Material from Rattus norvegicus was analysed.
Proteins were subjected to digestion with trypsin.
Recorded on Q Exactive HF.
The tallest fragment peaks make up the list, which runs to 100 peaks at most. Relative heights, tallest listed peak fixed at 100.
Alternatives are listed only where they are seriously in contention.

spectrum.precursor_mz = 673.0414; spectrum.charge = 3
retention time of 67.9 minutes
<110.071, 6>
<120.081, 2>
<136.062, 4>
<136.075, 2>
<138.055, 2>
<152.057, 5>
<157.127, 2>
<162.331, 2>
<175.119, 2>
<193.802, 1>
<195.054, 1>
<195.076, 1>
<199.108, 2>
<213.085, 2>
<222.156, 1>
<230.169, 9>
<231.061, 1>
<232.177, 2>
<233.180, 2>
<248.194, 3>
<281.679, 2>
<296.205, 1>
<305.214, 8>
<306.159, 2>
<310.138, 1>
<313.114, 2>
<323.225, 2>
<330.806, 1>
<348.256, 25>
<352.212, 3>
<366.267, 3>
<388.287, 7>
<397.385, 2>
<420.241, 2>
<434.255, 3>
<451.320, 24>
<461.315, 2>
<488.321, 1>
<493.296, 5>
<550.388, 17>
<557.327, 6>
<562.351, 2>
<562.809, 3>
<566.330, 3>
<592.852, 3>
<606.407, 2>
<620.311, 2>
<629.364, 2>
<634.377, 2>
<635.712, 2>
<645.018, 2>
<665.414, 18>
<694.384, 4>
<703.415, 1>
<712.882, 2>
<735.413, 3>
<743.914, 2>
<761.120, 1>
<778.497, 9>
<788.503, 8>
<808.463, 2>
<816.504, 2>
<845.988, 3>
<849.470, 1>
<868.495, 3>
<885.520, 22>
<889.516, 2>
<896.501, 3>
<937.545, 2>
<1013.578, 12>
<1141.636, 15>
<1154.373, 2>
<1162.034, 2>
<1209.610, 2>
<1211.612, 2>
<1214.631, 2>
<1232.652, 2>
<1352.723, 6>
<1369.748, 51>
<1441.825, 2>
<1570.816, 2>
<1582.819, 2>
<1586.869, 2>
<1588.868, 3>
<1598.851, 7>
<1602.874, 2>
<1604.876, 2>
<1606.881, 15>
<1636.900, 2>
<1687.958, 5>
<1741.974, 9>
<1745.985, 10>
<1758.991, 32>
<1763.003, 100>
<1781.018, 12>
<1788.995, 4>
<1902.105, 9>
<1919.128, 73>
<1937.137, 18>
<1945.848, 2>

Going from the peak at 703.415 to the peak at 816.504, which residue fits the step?
The interval measures 113.089 and matches leucine or isoleucine (L/I), residue mass 113.084.

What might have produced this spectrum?
[+304.2071]-RQNLS[+79.9663]QQLDVK[+304.2071], almost certain

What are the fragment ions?
| m/z | ion |
|---|---|
| 1369.748 | b9-H3PO4+ |
| 451.320 | y1+ |
| 885.520 | b5-H3PO4+ |
| 665.414 | y3+ |
| 550.388 | y2+ |
| 1141.636 | b7-H3PO4+ |
| 1013.578 | b6-H3PO4+ |
| 778.497 | y4+ |
| 788.503 | a4+ |
| 305.214 | cleaved tag |
| 352.212 | b3++ |
| 620.311 | b7++ |
| 816.504 | b4+ |
| 461.315 | b1+ |
| 703.415 | b3+ |

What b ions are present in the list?
b1, b3, b4 and b7.